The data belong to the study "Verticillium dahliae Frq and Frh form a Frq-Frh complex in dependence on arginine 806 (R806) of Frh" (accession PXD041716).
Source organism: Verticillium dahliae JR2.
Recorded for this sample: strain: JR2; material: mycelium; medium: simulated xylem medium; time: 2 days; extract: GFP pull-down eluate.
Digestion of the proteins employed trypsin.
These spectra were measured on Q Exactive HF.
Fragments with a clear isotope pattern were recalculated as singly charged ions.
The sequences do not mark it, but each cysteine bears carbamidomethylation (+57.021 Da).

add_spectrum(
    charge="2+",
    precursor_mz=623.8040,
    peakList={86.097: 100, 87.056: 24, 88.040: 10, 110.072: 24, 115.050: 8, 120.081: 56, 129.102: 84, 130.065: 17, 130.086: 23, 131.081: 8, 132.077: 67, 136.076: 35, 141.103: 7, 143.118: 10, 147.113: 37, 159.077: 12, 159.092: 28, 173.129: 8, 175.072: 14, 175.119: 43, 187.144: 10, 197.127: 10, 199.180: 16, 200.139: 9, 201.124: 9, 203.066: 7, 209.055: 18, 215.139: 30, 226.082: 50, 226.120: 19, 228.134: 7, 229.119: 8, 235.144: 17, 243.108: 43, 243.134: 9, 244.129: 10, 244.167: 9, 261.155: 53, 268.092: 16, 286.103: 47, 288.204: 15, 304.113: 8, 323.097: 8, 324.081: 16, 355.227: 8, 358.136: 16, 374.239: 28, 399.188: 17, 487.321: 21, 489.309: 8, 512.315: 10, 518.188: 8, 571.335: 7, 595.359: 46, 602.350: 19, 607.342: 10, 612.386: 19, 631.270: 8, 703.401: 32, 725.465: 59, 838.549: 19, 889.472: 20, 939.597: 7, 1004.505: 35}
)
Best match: NQDWTDIINK (secure)
Chemical formula: C54H83N15O19
Theoretical neutral mass: 1245.5990 Da
Intensity explained: 44%
Backbone bonds with an ion: 8 of 9
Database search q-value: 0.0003
Residues whose order the peaks leave open: N1-Q2
Fragment assignments: {"y1": 147.11, "y2": 261.16, "y3": 374.24, "y4": 487.32, "y5": 602.35, "y6": 703.40, "y7": 889.47, "y8": 1004.51, "b2": 243.11, "b3": 358.14, "y1-H2O": 129.10, "y1-NH3": 130.09, "y2-NH3": 244.13, "b2-NH3": 226.08, "a1": 87.06, "internal-DWTD": 518.19, "imm. L/I": 86.10, "imm. D": 88.04, "imm. W": 159.09}